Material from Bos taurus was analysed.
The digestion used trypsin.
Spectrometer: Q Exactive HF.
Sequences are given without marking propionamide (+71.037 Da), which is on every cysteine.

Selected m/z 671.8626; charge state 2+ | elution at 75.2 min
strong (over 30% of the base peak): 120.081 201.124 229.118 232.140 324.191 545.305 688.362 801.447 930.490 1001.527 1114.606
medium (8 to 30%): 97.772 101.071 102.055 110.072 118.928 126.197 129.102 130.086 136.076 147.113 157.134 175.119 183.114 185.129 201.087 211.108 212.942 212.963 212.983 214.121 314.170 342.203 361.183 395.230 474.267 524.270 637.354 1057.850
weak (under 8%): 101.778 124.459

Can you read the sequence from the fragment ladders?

In neutral form, the 2+ precursor at m/z 671.8626 has a mass of 1341.711 Da.

y ladder as read from the C-terminus, with water plus a proton (19.018) as the base:
y1 175.119: +156.101 = R
y2 232.140: +57.021 = G
y3 361.183: +129.043 = E
y4 474.267: +113.084 = L/I
y5 545.305: +71.038 = A
y6 688.362: +143.057 = E(+14.02)
y7 801.447: +113.085 = L/I
y8 930.490: +129.043 = E
y9 1001.527: +71.037 = A
y10 1114.606: +113.079 = L/I
MH+ - last y ion: 228.11 = a gap that could be D + L/I, or E + V, or M + P

The b series goes from the N-terminus, and its starting value is a proton (1.007):
b2 229.118: +228.111 = a gap that could be D + L/I, or E + V, or M + P
b3 342.203: +113.085 = L/I

From these steps alone: <gap 228.111>LAELE[Methyl]ALEGR. L stands for leucine or isoleucine, which have the same mass.

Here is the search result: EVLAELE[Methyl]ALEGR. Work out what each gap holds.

228.111: EV, 228.111 by calculation
Peptide mass: 1341.714 Da (calculated).

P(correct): 90%
Peak labels:
ion	m/z
a2	201.12
y8	930.49
b2	229.12
y9	1001.53
y7	801.45
y6	688.36
y5	545.31
y10	1114.61
b3-H2O	324.19
y2	232.14
internal LAE	314.17
y4	474.27
internal LA	185.13
y3	361.18
y1	175.12
b4-H2O	395.23
b2-H2O	211.11
internal LA-CO	157.13
b5-H2O	524.27
internal AE	201.09
a1	102.06
b3	342.20
b6-H2O	637.35